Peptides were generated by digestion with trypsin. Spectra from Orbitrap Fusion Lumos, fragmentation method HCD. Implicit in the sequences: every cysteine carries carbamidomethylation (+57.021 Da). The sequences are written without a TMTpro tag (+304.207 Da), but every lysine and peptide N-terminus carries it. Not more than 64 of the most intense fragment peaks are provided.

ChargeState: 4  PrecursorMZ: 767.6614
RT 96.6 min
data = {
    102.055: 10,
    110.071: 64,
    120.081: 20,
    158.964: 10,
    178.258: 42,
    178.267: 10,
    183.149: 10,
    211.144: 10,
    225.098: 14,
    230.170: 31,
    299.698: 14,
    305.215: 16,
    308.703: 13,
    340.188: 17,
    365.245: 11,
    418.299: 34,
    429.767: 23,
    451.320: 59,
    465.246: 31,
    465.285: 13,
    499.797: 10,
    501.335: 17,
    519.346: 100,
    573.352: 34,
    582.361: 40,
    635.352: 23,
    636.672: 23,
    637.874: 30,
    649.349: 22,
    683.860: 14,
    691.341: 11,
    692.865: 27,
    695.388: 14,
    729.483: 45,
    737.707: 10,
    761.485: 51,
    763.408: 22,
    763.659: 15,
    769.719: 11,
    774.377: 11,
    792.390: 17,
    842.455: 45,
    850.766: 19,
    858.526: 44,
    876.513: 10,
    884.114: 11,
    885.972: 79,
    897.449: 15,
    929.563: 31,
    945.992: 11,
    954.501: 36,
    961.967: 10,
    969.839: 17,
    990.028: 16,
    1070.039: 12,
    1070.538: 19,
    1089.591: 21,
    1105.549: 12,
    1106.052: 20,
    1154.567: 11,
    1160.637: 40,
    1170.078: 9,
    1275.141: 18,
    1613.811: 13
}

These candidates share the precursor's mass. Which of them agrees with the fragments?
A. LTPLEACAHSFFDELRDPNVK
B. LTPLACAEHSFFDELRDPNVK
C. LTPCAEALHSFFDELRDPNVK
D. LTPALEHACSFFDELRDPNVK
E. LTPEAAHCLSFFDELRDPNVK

Candidate A: LTPLEACAHSFFDELRDPNVK. Tally of matched b and y ions: 28 for A, 22 for B, 20 for C, 19 for D and 17 for E.

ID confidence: firm, 99%
Explained peaks: 451.32 (y1+); 761.49 (y4+); 876.51 (y5+); 573.35 (y7++); 637.87 (y8++); 695.39 (y9++); 842.46 (y11++); 885.97 (y12++); 954.50 (y13++); 636.67 (y13+++); 990.03 (y14++); 1070.04 (y15++); 1105.55 (y16++); 1170.08 (y17++); 1275.14 (y19++); 884.11 (y20+++); 418.30 (b1+); 519.35 (b2+); 729.48 (b4+); 858.53 (b5+); 929.56 (b6+); 1089.59 (b7+); 1160.64 (b8+); 649.35 (b9++); 692.87 (b10++); 897.45 (b13++); 961.97 (b14++); 769.72 (b17+++); 945.99 (y13-NH3++); 501.34 (b2-H2O+); 683.86 (b10-H2O++); 763.41 (prec-NH3++++); 183.15 (internal-PL-CO); 211.14 (internal-PL); 225.10 (internal-HS); 340.19 (internal-PLE); 102.06 (imm E); 110.07 (imm H); 120.08 (imm F); 305.22 (tag ion); 763.66 (prec-NH3++++ M+1); 1070.54 (y15++ M+1); 1106.05 (y16++ M+1)